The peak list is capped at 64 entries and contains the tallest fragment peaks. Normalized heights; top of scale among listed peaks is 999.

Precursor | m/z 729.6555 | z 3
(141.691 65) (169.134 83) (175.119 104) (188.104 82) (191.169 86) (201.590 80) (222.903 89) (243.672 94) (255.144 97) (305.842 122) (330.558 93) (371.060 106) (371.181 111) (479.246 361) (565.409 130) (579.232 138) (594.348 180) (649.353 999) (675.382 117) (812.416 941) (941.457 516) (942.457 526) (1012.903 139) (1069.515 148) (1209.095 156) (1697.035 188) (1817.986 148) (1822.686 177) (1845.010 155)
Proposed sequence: VSTHSQEM(ox)DSGAEYGIGSSTK (0.90)
Calculated mass: 2185.9434 Da
Precursor mass error: +0.6 ppm
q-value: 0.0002
From protein: Traf2 and NCK-interacting protein kinase (Tnik, P83510)
Taxon: Mus musculus
Observed mass: 2185.945 Da
Stretches of unproven order: V1-S10, G11-A12, G15-I16, G17-K21
Fragment ions:
ion	m/z
y(5)	479.25
b(11)-H2O++	579.23
y(7)	649.35
y(8)	812.42
y(9)	941.46
y(9) isotope	942.46
y(11)	1069.52

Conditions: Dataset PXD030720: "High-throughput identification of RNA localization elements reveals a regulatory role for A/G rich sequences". The sample comes from Mus musculus. Conditions of this sample: material: RNA pull-down eluate from differentiated neuronal cell lysate; extract: desthiobiotinylated RNA affinity purification. Digestion enzyme: trypsin. MS used: Q Exactive HF. Multiply charged fragments may be listed at their singly charged m/z, since the data were charge-deconvoluted.